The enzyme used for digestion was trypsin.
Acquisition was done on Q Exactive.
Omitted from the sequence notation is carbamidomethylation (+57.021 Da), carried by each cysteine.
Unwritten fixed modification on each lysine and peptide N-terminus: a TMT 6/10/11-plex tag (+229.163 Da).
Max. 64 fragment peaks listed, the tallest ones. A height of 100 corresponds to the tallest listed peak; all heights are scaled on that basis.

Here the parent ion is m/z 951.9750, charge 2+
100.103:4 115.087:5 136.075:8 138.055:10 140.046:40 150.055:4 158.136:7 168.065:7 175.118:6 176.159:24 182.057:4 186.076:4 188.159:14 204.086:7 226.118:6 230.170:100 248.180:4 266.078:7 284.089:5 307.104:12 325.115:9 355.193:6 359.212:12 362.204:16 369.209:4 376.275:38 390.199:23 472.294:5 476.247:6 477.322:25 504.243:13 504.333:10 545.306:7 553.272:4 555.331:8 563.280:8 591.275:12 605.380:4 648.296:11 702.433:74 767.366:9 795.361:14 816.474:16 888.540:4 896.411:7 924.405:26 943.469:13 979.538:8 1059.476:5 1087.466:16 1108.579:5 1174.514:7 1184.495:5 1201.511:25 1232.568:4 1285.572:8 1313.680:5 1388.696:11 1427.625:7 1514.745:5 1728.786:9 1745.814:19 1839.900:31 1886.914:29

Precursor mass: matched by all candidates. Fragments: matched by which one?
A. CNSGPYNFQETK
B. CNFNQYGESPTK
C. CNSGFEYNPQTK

C, which is CNSGFEYNPQTK.

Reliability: firm, 99%
Labelled peaks:
376.275: y1 +K
477.322: y2 +T
605.380: y3 +Q
702.433: y4 +P
816.474: y5 +N
979.538: y6 +Y
1108.579: y7 +E
390.199: b1 +C
504.243: b2 +N
591.275: b3 +S
648.296: b4 +G
795.361: b5 +F
924.405: b6 +E
1087.466: b7 +Y
1201.511: b8 +N
1184.495: b8-NH3
362.204: a1
476.247: a2
563.280: a3
767.366: a5
896.411: a6
1059.476: a7
226.118: PQ internal
136.075: immonium Y
230.170: cleaved tag